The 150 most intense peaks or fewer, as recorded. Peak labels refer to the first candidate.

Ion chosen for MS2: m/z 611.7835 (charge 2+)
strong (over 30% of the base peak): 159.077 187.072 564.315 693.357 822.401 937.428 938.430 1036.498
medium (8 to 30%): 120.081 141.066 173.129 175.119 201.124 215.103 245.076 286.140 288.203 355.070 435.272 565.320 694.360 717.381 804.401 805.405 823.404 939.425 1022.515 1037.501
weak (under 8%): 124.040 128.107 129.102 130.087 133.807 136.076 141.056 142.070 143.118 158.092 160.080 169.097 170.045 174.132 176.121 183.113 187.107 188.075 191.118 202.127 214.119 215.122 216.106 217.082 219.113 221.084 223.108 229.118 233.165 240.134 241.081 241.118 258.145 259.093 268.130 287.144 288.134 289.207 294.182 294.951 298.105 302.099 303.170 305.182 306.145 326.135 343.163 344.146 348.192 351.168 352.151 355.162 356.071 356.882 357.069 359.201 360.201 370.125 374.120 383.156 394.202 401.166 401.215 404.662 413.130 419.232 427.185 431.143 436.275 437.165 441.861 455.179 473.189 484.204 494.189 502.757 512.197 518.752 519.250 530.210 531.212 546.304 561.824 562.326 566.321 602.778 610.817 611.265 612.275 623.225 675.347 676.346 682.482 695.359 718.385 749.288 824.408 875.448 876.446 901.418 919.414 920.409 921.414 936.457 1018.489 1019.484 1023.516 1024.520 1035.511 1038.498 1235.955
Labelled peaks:
m/z 120.081: imm(F)
m/z 158.092: y1-NH3+
m/z 159.077: a2+
m/z 160.080: a2+ isotope
m/z 175.119: y1+
m/z 176.121: y1+ isotope
m/z 187.072: b2+
m/z 187.107: int VN[Deamidated]-CO
m/z 188.075: b2+ isotope
m/z 201.124: int EV-CO
m/z 202.127: int EV-CO isotope
m/z 215.103: int VN[Deamidated]
m/z 216.106: int VN[Deamidated] isotope
m/z 217.082: int N[Deamidated]E-CO
m/z 229.118: int EV
m/z 241.081: int EE-H2O
m/z 245.076: int N[Deamidated]E
m/z 258.145: a3+
m/z 259.093: int EE
m/z 268.130: b3-H2O+
m/z 286.140: b3+
m/z 287.144: b3+ isotope
m/z 288.203: y2+
m/z 289.207: y2+ isotope
m/z 326.135: int EVN[Deamidated]-H2O
m/z 344.146: int EVN[Deamidated]
m/z 374.120: int N[Deamidated]EE
m/z 383.156: b4-H2O+
m/z 401.166: b4+
m/z 435.272: y3+
m/z 436.275: y3+ isotope
m/z 473.189: int EVN[Deamidated]E
m/z 512.197: b5-H2O+
m/z 518.752: y8++
m/z 519.250: int EEFL
m/z 530.210: b5+
m/z 531.212: b5+ isotope
m/z 546.304: y4-H2O+
m/z 564.315: y4+
m/z 565.320: y4+ isotope
m/z 566.321: y4+ 2nd isotope
m/z 602.778: prec-H2O++
m/z 675.347: y5-H2O+
m/z 676.346: y5-H2O+ isotope
m/z 693.357: y5+
m/z 694.360: y5+ isotope
m/z 695.359: y5+ 2nd isotope
m/z 822.401: y6+
m/z 823.404: y6+ isotope
m/z 824.408: y6+ 2nd isotope
m/z 919.414: y7-H2O+
m/z 937.428: y7+
m/z 938.430: y7+ isotope
m/z 1018.489: y8-H2O+
m/z 1019.484: y8-H2O+ isotope
m/z 1036.498: y8+
m/z 1037.501: y8+ isotope
m/z 1038.498: y8+ 2nd isotope
Top hit: GEVN[Deamidated]EEEFLR
Est. probability: 99%
PTMs: deamidation on N4
Chemical formula: C52H79N13O21
Monoisotopic mass: 1221.5513 Da
Precursor mass error: +0.9 ppm
Share of listed intensity explained: 72%
Protein: Centrin-1 (CETN1, Q12798)
Position in protein: 155-164
Organism: Homo sapiens
Stretches of unproven order: G1-E2

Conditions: The biological source of the sample is Homo sapiens. The method of fragmentation was HCD.